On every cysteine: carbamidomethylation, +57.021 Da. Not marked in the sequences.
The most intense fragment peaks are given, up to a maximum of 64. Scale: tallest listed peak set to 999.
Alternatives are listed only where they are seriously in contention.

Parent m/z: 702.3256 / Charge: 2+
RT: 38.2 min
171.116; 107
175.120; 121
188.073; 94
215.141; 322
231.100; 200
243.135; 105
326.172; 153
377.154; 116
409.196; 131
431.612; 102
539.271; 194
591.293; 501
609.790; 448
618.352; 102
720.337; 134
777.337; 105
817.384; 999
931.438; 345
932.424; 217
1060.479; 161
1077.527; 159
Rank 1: ELTENPEPTW[+31.9898]R
Confidence: 0.85
Modified residues: dioxidation on W10
Elemental formula: C60H90N16O23
Calculated monoisotopic mass: 1402.6365 Da
Precursor error: +0.1 ppm
Intensity explained: 66%
Backbone bonds with an ion: 7 of 10
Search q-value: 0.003
Taxon: Aspergillus oryzae
Residues the ladder does not order: E1-L2, P8-W10
Matched peaks:
| m/z | ion |
|---|---|
| 175.120 | y1 |
| 215.141 | a2 |
| 231.100 | internal TE |
| 243.135 | b2 |
| 326.172 | b3-H2O |
| 409.196 | y6++ |
| 591.293 | y4 |
| 720.337 | y5 |
| 817.384 | y6 |
| 931.438 | y7 |
| 1060.479 | y8 |

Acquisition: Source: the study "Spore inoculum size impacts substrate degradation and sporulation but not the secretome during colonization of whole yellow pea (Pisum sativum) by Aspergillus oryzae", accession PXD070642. The study covers Lathyrus oleraceus and Aspergillus oryzae RIB40. Conditions of this sample: material: aqueous extract of colonized pea; time: 7 days; medium: whole yellow pea (solid-state fermentation). Protein cleavage by trypsin. The experiment used Orbitrap Exploris 480 as its mass spectrometer.